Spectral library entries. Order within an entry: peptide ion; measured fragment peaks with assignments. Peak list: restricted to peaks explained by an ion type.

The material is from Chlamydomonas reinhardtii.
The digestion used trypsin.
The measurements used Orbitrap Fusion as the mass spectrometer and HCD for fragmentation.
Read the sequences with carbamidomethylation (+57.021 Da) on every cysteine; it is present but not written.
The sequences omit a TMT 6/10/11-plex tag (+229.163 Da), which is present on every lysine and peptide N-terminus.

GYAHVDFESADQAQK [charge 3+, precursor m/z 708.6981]
110.07 18 imm(H),
120.08 4 imm(F),
230.17 12 tag ion,
235.11 3 YA internal,
244.09 3 DQ internal,
263.10 3 DF internal,
277.12 2 FE internal,
315.13 2 ADQ internal,
329.68 51 b4^2+,
376.28 33 y1,
379.21 12 b5^2+,
392.15 2 DFE internal,
436.73 100 b6^2+,
450.26 7 b2,
486.32 3 y2-H2O,
487.31 8 y2-NH3,
493.30 4 a3,
504.34 39 y2,
510.26 24 b7^2+,
521.29 43 b3,
558.35 2 y3-NH3,
565.78 3 b8-H2O^2+,
574.78 38 b8^2+,
575.37 45 y3,
609.29 24 b9-H2O^2+,
618.30 19 b9^2+,
630.36 8 a4,
644.81 9 b10-H2O^2+,
653.82 4 b10^2+,
658.35 36 b4,
685.42 3 y4-H2O,
686.41 20 y4-NH3,
702.33 4 b11-H2O^2+,
703.44 22 y4,
711.33 25 b11^2+,
729.43 2 a5,
757.42 12 b5,
775.36 6 b12^2+,
801.44 4 y5-NH3,
810.88 2 b13^2+,
818.46 27 y5,
872.45 16 b6,
889.50 13 y6,
958.52 2 y7-H2O,
959.51 3 y7-NH3,
976.53 21 y7,
1019.52 3 b7,
1087.57 2 y8-H2O,
1105.57 6 y8,
1148.56 3 b8,
1252.64 2 y9
Estimated confidence: firm, 99%